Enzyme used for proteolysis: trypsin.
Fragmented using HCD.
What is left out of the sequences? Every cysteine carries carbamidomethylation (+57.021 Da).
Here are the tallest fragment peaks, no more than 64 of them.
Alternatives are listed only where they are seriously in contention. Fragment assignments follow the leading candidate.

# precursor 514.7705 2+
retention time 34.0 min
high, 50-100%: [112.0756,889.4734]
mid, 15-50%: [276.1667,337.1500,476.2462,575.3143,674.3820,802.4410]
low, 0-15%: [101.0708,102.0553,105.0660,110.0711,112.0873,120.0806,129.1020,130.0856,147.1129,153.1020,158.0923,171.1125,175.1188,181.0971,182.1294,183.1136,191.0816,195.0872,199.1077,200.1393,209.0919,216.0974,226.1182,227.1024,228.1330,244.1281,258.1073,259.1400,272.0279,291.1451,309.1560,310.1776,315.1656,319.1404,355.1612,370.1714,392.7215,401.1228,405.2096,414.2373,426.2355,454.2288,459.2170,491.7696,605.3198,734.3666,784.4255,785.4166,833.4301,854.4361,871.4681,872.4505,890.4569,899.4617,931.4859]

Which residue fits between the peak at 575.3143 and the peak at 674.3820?
The match is valine (V): gap 99.0677, residue mass 99.0684.

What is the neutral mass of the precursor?
Neutral mass: 1027.526 Da; formula: (m/z − 1.00728) × 2.

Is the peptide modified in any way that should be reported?
Yes, this peptide has acetylation on the N-terminus.

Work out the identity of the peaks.
* 101.07 = imm. Q
* 102.06 = imm. E
* 112.08 = a1+
* 112.09 = imm. R-NH3
* 158.09 = y1-NH3+
* 171.11 = int(VA)
* 175.12 = y1+
* 199.11 = a2+
* 200.14 = int(QV-CO)
* 209.09 = b2-H2O+
* 216.10 = int(SQ)
* 227.10 = b2+
* 228.13 = int(QV)
* 259.14 = y2-NH3+
* 276.17 = y2+
* 315.17 = int(SQV)
* 337.15 = b3-H2O+
* 355.16 = b3+
* 392.72 = y7-H2O++
* 405.21 = y3+
* 414.24 = int(SQVV)
* 426.24 = a4+
* 454.23 = b4+
* 459.22 = y4-NH3+
* 476.25 = y4+
* 575.31 = y5+
* 674.38 = y6+
* 784.43 = y7-H2O+
* 785.42 = y7-NH3+
* 802.44 = y7+
* 871.47 = y8-H2O+
* 872.45 = y8-NH3+
* 889.47 = y8+

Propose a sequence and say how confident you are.
(+42.01)-PSQVVAETR 99%

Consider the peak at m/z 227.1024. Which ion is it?
The peak at m/z 227.1024 is the ion b2+, which here means the first 2 residues (PS), charge 1+.

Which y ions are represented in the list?
y1, y2, y3, y4, y5, y6, y7 and y8.

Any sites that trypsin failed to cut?
There are none.

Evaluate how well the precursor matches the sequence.
The mass error is -3.3 ppm, as the calculated m/z is 514.7722.